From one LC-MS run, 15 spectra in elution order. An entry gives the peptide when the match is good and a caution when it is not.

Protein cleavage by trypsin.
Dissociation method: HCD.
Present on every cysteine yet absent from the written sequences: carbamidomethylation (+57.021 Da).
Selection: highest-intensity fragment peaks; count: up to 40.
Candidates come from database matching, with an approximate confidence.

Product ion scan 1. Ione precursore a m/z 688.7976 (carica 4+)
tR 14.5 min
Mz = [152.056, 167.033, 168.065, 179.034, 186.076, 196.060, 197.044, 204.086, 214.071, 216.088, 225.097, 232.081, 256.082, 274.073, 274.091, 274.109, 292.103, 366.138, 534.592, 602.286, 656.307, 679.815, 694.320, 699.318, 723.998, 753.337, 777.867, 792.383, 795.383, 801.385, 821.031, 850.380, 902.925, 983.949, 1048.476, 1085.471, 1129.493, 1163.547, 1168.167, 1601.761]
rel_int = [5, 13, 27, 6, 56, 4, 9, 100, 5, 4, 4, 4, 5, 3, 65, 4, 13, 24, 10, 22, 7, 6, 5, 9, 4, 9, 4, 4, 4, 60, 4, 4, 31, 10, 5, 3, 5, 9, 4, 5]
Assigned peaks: -
Putative peptide: no reliable match

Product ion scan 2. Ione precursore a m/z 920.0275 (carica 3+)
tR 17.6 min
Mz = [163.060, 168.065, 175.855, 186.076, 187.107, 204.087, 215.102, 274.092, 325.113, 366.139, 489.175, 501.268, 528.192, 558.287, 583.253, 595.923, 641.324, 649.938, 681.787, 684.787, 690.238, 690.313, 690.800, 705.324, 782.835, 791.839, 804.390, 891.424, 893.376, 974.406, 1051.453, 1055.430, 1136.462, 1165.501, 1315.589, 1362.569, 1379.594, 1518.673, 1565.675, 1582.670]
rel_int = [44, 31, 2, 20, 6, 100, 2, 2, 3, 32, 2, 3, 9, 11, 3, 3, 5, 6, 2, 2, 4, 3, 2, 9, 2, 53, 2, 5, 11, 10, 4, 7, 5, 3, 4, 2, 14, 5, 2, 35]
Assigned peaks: ox HexNAc-2H2O at 168.065; ox HexNAc-H2O at 186.076; a2+ at 187.107; ox HexNAc at 204.087; b2+ at 215.102; ox HexHexNAc at 366.139; b4+ at 489.175; y4+ at 501.268; ox Hex2HexNAc at 528.192; y5+ at 558.287; y10++ at 583.253; Y2+++ at 595.923; y6-CH4SO+ at 641.324; Y3+++ at 649.938; y6+ at 705.324; Y1++ at 791.839; y7+ at 804.390; y8+ at 891.424; Y2++ at 893.376; Y3++ at 974.406; y9+ at 1051.453; Y4++ at 1055.430; Y5++ at 1136.462; y10+ at 1165.501; Y0+ at 1379.594; Y1+ at 1582.670
Putative peptide: DVN[Glycan:HexNAc2Hex6]CSVM[Oxidation]GPQEK
Match confidence: fairly high
Modifications: an N-glycan of composition HexNAc2Hex6 on N3 and oxidation on M7; Theoretical neutral mass: 2757.0614 Da; Mass error: -0.3 ppm; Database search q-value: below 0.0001

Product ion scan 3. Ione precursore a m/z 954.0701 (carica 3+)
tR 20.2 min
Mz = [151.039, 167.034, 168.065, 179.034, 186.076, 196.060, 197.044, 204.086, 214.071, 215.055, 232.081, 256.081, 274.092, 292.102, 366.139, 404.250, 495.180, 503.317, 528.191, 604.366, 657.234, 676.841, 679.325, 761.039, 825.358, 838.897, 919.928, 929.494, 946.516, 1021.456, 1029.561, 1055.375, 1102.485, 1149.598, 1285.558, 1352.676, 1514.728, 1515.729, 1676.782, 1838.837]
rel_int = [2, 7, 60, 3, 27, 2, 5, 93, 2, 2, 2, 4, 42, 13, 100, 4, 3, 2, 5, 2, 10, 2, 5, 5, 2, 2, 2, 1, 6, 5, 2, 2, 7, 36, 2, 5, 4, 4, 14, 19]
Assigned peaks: ox HexNAc-2H2O at 168.065; ox HexNAc-H2O at 186.076; ox HexNAc at 204.086; ox NeuAc-H2O at 274.092; ox NeuAc at 292.102; ox HexHexNAc at 366.139; y4+ at 404.250; y5+ at 503.317; ox Hex2HexNAc at 528.191; y6+ at 604.366; ox HexHexNAcNeuAc at 657.234; Y2++ at 676.841; Y4++ at 838.897; Y5++ at 919.928; Y0+ at 946.516; Y1+ at 1149.598; Y2+ at 1352.676; Y3+ at 1514.728; Y3+ iso1 at 1515.729; Y4+ at 1676.782; Y5+ at 1838.837
Putative peptide: LN[Glycan:HexNAc4Hex5NeuAc1]DTVGVTK
Match confidence: fairly high
Modifications: an N-glycan of composition HexNAc4Hex5NeuAc1 on N2; Theoretical neutral mass: 2859.1901 Da; Mass error: -0.6 ppm; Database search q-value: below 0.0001

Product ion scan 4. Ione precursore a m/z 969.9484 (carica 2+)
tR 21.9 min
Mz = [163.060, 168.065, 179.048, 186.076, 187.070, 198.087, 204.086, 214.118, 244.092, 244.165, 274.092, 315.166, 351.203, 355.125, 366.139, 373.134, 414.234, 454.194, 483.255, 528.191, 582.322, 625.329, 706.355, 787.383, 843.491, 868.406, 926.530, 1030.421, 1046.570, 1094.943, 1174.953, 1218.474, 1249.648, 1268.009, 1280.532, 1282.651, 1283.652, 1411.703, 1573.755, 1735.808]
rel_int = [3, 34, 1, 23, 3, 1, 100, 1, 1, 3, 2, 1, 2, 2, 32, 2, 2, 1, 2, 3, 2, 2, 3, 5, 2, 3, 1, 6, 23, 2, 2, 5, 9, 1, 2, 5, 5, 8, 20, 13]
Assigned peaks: ox HexNAc-2H2O at 168.065; ox HexNAc-H2O at 186.076; ox HexNAc at 204.086; int VN at 214.118; y2+ at 244.165; b3+ at 315.166; ox HexHexNAc at 366.139; b4+ at 414.234; b5-H2O+ at 483.255; ox Hex2HexNAc at 528.191; b6-H2O+ at 582.322; Y2++ at 625.329; Y3++ at 706.355; Y4++ at 787.383; Y0+ at 843.491; Y5++ at 868.406; Y1+ at 1046.570; Y2+ at 1249.648; Y3+ at 1411.703; Y4+ at 1573.755; Y5+ at 1735.808
Putative peptide: TVN[Glycan:HexNAc3Hex3]VSVPK
Match confidence: fairly high
Modifications: an N-glycan of composition HexNAc3Hex3 on N3; Theoretical neutral mass: 1937.8828 Da; Mass error: -0.3 ppm; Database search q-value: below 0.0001

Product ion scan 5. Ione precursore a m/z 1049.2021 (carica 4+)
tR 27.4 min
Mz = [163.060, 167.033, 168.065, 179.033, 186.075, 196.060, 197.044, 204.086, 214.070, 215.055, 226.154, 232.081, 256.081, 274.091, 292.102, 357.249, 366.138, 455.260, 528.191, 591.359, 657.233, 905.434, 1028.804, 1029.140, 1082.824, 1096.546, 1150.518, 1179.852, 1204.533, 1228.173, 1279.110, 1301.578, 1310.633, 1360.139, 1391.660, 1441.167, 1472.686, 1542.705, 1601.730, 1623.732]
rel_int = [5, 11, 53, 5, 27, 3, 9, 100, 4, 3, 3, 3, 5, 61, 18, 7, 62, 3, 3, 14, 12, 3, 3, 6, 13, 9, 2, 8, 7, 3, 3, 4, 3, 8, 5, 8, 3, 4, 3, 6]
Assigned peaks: -
Putative peptide: not identified

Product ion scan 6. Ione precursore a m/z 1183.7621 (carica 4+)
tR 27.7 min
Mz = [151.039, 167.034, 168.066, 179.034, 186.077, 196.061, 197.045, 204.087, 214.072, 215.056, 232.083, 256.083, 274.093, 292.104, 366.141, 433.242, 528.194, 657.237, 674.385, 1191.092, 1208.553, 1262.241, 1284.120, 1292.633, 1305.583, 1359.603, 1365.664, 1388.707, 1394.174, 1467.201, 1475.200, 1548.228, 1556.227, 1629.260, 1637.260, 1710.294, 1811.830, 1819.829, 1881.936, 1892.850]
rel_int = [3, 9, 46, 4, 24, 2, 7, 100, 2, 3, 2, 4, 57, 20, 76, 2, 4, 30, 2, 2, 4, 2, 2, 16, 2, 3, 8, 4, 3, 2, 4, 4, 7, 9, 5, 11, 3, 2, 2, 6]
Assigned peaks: -
Putative peptide: unassigned

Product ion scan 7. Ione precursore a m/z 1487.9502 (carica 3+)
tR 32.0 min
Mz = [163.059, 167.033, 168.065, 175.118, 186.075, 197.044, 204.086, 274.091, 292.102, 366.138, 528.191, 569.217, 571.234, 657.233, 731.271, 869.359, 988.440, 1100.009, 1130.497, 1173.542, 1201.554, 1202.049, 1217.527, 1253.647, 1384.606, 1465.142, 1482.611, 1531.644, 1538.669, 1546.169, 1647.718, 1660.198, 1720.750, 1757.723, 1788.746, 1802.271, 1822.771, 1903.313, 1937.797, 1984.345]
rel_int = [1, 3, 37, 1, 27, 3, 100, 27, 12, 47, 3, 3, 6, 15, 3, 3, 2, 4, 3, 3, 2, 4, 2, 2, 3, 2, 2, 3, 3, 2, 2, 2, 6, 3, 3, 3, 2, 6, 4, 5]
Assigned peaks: -
Putative peptide: unidentified

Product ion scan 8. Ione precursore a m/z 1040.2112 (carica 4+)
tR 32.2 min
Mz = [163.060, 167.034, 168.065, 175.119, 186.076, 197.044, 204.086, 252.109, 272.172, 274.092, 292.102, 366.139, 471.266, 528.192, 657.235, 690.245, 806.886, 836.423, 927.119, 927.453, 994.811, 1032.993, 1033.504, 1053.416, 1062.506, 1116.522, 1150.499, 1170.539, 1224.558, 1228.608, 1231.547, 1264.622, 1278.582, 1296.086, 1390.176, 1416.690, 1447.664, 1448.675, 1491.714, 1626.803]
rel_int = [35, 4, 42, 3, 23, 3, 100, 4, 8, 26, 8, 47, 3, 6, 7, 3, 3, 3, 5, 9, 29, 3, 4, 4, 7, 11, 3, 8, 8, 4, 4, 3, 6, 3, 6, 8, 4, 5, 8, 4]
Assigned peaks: ox HexNAc-2H2O at 168.065; y1+ at 175.119; ox HexNAc-H2O at 186.076; ox HexNAc at 204.086; b2+ at 252.109; y2+ at 272.172; ox HexHexNAc at 366.139; y5+ at 471.266; ox Hex2HexNAc at 528.192; y17++ at 836.423; Y0+++ at 927.119; Y0+++ iso1 at 927.453; Y1+++ at 994.811; Y2+++ at 1062.506; Y3+++ at 1116.522; Y4+++ at 1170.539; Y5+++ at 1224.558; y12+ at 1228.608; y25++ at 1264.622; Y0++ at 1390.176; y14+ at 1416.690; Y1++ at 1491.714
Putative peptide: NHSSYLGYSVAAISTGESTHFVAGAPR with an N-glycan of about 1378 Da, composition not settled
Match confidence: fairly high

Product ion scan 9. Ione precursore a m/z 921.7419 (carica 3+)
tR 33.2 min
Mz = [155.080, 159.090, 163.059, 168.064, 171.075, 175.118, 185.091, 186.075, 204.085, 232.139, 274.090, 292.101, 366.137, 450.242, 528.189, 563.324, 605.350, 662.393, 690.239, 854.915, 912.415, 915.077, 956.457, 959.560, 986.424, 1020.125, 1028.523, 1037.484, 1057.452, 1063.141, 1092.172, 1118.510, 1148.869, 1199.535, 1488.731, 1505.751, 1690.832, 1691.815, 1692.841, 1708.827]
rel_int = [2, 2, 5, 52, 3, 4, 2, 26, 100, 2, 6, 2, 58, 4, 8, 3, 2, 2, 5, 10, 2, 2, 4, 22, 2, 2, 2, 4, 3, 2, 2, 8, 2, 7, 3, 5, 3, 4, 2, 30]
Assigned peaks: ox HexNAc-2H2O at 168.064; y1+ at 175.118; int PS at 185.091; ox HexNAc-H2O at 186.075; ox HexNAc at 204.085; y2+ at 232.139; ox HexHexNAc at 366.137; y4+ at 450.242; ox Hex2HexNAc at 528.189; y5+ at 563.324; y6+ at 662.393; Y1++ at 854.915; Y2++ at 956.457; y9+ at 959.560; Y3++ at 1037.484; Y4++ at 1118.510; Y5++ at 1199.535; Y0+ at 1505.751; Y1+ at 1708.827
Putative peptide: ENTSDPSLVIAFGR with an N-glycan of about 1257 Da, composition not settled
Match confidence: fairly high

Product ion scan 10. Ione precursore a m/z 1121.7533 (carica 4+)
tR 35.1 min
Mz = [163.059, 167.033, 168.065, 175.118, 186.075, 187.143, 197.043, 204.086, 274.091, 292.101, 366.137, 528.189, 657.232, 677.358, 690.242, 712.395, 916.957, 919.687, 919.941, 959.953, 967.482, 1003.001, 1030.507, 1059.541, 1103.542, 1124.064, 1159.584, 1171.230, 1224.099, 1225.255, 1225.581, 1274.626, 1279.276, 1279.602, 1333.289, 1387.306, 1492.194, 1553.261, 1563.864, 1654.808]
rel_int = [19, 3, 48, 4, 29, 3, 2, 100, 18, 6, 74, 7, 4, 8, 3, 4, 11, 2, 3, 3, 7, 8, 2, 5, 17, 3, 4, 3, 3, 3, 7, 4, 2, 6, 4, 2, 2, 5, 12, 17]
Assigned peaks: ox HexNAc-2H2O at 168.065; y1+ at 175.118; ox HexNAc-H2O at 186.075; a2+ at 187.143; ox HexNAc at 204.086; ox HexHexNAc at 366.137; ox Hex2HexNAc at 528.189; y5+ at 677.358; y15++ at 916.957; y16++ at 967.482; y17++ at 1003.001; Y1+++ at 1103.542; y19++ at 1124.064; y20++ at 1159.584; Y2+++ at 1171.230; y21++ at 1224.099; Y3+++ at 1225.255; Y3+++ iso1 at 1225.581; y22++ at 1274.626; Y4+++ at 1279.276; Y4+++ iso1 at 1279.602; Y5+++ at 1333.289; Y0++ at 1553.261; Y1++ at 1654.808
Putative peptide: TLTNQTEAELATPEGIYERPVDYLPER with an N-glycan of about 1378 Da, composition not settled
Match confidence: fairly high

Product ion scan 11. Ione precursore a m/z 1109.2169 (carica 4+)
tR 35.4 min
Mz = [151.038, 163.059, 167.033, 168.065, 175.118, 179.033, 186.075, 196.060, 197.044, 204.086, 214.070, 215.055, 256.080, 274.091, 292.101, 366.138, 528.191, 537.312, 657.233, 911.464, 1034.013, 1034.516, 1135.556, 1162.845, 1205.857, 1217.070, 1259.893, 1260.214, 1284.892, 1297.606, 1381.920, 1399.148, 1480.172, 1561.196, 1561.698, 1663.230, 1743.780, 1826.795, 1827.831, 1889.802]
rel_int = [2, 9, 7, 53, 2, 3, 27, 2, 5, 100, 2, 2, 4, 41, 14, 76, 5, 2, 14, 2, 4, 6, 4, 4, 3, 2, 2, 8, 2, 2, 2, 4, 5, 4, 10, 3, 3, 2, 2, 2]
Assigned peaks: -
Putative peptide: no confident match

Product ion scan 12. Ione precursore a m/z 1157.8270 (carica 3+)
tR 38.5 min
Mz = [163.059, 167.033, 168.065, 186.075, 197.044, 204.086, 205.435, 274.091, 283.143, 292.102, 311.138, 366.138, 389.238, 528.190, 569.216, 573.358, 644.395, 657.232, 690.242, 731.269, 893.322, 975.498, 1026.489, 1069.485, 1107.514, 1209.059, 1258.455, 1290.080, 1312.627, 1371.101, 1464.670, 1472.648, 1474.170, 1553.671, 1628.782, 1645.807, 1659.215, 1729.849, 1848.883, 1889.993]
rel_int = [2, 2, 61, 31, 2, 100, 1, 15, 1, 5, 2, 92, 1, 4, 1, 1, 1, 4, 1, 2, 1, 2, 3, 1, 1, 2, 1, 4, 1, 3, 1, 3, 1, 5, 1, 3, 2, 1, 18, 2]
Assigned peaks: ox HexNAc-2H2O at 168.065; ox HexNAc-H2O at 186.075; ox HexNAc at 204.086; a2+ at 283.143; b2+ at 311.138; ox HexHexNAc at 366.138; y3+ at 389.238; ox Hex2HexNAc at 528.190; y5+ at 573.358; y6+ at 644.395; y9+ at 975.498; Y2++ at 1026.489; Y3++ at 1107.514; Y0+ at 1645.807; Y1+ at 1848.883
Putative peptide: YFFNVSDEAALLEK with an N-glycan of about 1826 Da, composition not settled
Match confidence: fairly high

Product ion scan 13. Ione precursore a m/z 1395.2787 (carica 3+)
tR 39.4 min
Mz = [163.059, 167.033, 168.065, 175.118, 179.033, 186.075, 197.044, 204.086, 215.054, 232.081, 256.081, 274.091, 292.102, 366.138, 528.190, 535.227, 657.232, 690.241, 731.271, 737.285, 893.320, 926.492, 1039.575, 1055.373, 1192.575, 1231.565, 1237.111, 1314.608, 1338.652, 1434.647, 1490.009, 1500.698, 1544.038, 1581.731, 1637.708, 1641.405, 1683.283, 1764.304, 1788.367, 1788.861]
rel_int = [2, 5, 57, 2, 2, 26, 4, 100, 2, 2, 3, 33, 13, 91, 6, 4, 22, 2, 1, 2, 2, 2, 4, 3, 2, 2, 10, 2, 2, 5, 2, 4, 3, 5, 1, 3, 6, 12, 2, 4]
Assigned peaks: ox HexNAc-2H2O at 168.065; y1+ at 175.118; ox HexNAc-H2O at 186.075; ox HexNAc at 204.086; ox NeuAc-H2O at 274.091; ox NeuAc at 292.102; ox HexHexNAc at 366.138; ox Hex2HexNAc at 528.190; y4+ at 535.227; ox HexHexNAcNeuAc at 657.232; y6+ at 737.285; b8+ at 926.492; b9+ at 1039.575; y11+ at 1231.565; Y1++ at 1237.111; Y2++ at 1338.652; Y4++ at 1500.698; Y5++ at 1581.731
Putative peptide: IESINQQLLPLGN[Glycan:HexNAc4Hex5NeuAc1]ISDNMDR
Match confidence: fairly high
Modifications: an N-glycan of composition HexNAc4Hex5NeuAc1 on N13; Theoretical neutral mass: 4182.8143 Da; Mass error: -0.0 ppm; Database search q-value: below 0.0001

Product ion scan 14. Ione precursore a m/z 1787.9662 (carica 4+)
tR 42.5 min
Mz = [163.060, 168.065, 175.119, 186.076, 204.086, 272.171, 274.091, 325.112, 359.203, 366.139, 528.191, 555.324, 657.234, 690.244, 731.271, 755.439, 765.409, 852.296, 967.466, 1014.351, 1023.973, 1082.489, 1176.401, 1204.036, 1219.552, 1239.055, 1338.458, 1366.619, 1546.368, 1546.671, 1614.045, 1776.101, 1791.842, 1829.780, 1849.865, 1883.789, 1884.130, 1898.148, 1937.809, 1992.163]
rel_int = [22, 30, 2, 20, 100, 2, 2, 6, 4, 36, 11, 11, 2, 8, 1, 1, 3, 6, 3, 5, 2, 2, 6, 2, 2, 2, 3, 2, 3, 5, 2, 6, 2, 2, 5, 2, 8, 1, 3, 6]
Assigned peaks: -
Putative peptide: unassigned

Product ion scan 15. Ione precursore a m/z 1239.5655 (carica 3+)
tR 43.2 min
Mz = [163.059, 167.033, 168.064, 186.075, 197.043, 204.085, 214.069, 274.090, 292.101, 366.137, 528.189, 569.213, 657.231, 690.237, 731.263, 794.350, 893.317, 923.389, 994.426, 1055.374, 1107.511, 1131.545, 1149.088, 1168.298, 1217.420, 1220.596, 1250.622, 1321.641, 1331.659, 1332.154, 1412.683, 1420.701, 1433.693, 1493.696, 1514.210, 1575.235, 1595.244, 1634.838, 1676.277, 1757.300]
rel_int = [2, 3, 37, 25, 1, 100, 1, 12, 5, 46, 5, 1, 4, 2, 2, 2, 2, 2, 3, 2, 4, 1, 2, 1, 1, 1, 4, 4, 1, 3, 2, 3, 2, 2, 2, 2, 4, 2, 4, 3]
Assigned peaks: ox HexNAc-2H2O at 168.064; ox HexNAc-H2O at 186.075; ox HexNAc at 204.085; ox HexHexNAc at 366.137; ox Hex2HexNAc at 528.189; y7+ at 794.350; y8+ at 923.389; y9+ at 994.426; y10+ at 1107.511; Y1++ at 1149.088; y11+ at 1220.596; Y2++ at 1250.622; y12+ at 1321.641; Y3++ at 1331.659; Y3++ iso1 at 1332.154; Y4++ at 1412.683; y13+ at 1420.701; Y5++ at 1493.696; y15+ at 1634.838
Putative peptide: FVNVTIVTILAETTSDNEK carrying about 1623 Da of N-glycan of unsettled composition
Match confidence: fairly high